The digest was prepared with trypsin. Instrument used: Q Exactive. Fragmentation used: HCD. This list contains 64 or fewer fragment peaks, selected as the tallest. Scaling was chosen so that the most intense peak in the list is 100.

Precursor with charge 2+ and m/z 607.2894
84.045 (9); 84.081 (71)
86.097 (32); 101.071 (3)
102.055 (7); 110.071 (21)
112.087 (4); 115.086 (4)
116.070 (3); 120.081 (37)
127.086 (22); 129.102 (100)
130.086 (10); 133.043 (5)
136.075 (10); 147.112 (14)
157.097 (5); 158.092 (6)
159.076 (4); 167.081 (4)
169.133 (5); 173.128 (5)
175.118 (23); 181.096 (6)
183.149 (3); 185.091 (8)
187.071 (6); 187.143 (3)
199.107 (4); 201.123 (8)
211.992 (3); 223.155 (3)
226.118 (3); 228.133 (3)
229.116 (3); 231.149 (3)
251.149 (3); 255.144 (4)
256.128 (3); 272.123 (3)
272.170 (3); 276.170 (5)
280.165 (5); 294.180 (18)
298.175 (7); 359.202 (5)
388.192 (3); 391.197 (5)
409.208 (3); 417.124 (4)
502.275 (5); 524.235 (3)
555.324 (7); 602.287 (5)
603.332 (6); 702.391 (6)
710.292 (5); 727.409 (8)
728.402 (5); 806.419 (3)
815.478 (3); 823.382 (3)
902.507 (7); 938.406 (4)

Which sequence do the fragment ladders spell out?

At charge 2+, a precursor m/z of 607.2894 gives a neutral mass of 1212.564 Da.

Start at 19.018 (water plus a proton) and follow the y series from the C-terminus:
y1 147.112: +128.094 = K
y2 294.180: +147.068 = F
y3 409.208: +115.028 = D
y4 524.235: +115.027 = D
y6 710.292: +186.057 = tentatively A + D, or E + G, order unknown
y7 823.382: +113.090 = L/I
y8 938.406: +115.024 = D
Delta (MH+ - last y): 275.17 = tentatively F + K, order unknown

b series, N-terminal residue first, counted from a proton (1.007):
b2 276.170: +275.163 = tentatively F + K, order unknown
b3 391.197: +115.027 = D

From these steps alone: <275.163>DL<186.057>DDFK. Any L could be I.

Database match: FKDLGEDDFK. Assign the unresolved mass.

275.163: FK, 275.163 by calculation
186.057: GE, 186.064 by calculation
Calculated mass 1212.566 Da; observed 1212.564 Da.

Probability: 0.99
Assignments: y1+ +K (147.112), y2+ +F (294.180), y3+ +D (409.208), y4+ +D (524.235), y6+ +GE (710.292), y7+ +L (823.382), y8+ +D (938.406), b2+ +FK (276.170), b3+ +D (391.197), y1-H2O+ (129.102), y1-NH3+ (130.086), int. GEDD (417.124), immonium E-H2O (84.045), immonium K-NH3 (84.081), immonium L/I (86.097), immonium E (102.055), immonium F (120.081)